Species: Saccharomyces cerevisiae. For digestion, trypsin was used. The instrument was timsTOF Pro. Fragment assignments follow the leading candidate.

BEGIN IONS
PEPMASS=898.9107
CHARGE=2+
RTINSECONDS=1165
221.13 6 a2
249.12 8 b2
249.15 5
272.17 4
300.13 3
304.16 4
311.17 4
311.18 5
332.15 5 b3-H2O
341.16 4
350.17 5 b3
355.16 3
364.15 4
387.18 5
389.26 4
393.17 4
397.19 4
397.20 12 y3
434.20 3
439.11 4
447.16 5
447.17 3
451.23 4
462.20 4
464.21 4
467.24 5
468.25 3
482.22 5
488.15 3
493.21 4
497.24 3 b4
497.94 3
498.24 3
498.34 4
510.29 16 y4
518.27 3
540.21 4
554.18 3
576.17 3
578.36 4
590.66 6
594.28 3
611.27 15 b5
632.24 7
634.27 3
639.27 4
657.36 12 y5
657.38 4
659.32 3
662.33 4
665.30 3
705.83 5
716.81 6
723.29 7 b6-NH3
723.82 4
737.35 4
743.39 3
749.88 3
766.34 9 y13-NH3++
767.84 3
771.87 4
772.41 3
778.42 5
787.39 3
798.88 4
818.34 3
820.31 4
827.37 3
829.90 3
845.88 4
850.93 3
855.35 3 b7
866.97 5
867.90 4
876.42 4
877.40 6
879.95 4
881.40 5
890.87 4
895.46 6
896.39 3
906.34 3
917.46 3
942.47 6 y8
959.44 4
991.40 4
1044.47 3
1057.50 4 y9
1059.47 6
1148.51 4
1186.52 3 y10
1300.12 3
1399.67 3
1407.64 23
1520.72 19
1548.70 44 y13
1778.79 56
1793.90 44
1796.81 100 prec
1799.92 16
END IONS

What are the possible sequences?
* TFTFNEDNGNFLSYK (99%)